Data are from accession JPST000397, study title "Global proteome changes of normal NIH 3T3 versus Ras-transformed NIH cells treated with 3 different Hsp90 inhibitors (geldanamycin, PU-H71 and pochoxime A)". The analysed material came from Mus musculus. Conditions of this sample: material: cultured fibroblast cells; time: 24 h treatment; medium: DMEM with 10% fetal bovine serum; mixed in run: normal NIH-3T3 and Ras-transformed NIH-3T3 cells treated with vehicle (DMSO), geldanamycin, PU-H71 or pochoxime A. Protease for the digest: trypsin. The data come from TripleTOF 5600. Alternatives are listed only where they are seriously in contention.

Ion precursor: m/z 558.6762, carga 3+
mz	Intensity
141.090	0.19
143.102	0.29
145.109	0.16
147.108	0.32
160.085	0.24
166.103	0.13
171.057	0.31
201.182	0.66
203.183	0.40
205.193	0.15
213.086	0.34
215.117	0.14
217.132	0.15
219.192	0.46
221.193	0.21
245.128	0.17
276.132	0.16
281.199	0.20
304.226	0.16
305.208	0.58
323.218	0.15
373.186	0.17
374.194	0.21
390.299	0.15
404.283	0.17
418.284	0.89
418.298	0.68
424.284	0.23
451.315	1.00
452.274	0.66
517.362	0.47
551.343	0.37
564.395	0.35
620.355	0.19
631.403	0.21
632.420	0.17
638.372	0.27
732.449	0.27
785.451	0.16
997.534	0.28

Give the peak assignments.
451.315 (y1+), 564.395 (y2+), 452.274 (b1+), 551.343 (b2+), 638.372 (b3+), 785.451 (b4+), 997.534 (b6+), 620.355 (b3-H2O+), 424.284 (a1+), 305.208 (whole tag)

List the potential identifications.
(itraq8)-FVSFPDILK(itraq8), 0.99

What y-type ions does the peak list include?
y1 and y2.